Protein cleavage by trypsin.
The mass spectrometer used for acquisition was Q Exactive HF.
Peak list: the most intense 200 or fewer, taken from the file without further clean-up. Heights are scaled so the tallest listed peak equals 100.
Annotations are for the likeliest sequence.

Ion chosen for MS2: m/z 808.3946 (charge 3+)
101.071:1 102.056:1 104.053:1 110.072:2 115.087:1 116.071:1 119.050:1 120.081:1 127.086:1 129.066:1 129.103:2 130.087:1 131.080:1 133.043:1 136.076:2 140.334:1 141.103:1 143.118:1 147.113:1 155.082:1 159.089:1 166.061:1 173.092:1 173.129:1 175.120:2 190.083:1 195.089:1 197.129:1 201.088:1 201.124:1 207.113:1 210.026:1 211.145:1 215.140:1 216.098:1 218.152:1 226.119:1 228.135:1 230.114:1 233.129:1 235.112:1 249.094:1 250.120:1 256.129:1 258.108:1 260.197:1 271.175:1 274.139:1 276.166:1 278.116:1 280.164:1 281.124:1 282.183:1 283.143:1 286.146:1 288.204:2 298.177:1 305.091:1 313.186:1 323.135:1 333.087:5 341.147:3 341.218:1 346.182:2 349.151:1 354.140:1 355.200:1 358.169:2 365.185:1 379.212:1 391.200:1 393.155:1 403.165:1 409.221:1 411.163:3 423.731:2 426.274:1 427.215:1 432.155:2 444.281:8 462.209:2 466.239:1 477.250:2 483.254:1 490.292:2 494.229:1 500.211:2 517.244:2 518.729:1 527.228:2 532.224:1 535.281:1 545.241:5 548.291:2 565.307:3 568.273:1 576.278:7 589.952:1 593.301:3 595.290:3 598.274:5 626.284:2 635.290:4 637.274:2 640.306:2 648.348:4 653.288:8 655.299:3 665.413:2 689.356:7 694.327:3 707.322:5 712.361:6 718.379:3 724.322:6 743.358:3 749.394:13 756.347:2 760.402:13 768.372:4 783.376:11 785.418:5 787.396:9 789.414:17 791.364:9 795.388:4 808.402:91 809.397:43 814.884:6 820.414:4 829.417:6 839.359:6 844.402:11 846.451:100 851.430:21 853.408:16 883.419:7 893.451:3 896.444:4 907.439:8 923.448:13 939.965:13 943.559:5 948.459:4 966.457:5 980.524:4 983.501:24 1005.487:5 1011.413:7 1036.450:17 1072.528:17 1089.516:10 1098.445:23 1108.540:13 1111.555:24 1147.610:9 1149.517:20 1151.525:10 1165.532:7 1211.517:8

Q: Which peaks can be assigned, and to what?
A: y1 +R 175.120, y6 648.348, y7 +T 749.394, y8 +P 846.451, y8^2+ 423.731, y9 +H 983.501, y10 +Q 1111.555, y14^2+ 814.884, y15^2+ +H 883.419, y16^2+ +L 939.965, b3 +DGC(cam) 333.087, b4 +V 432.155, b5 +L 545.241, b7 +LH 795.388, b19^2+ 1089.516, y8-NH3 829.417, y9-H2O^2+ 483.254, y15-CH4SO^2+ 851.430, b5-H2O 527.228, b6-H2O 640.306, a3 305.091, a5 517.244, internal IQH 379.212, Q immonium 101.071, E immonium 102.056, M immonium 104.053, H immonium 110.072, C(cam) immonium 133.043

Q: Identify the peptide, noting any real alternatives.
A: DGC(cam)VLLHEM(ox)QIQHPTASMIAR
Confidence: 0.99

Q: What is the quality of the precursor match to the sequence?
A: Since the calculated m/z is 808.3925, the error works out to +2.6 ppm.

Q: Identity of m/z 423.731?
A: You are looking at y8^2+ at m/z 423.731, which corresponds to the last 8 residues (PTASMIAR), charge 2+.

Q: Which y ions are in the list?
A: y1, y6, y7, y8, y9, y10, y14, y15 and y16.

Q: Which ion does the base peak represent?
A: m/z 846.451 = y8; the last 8 residues (PTASMIAR), charge 1+.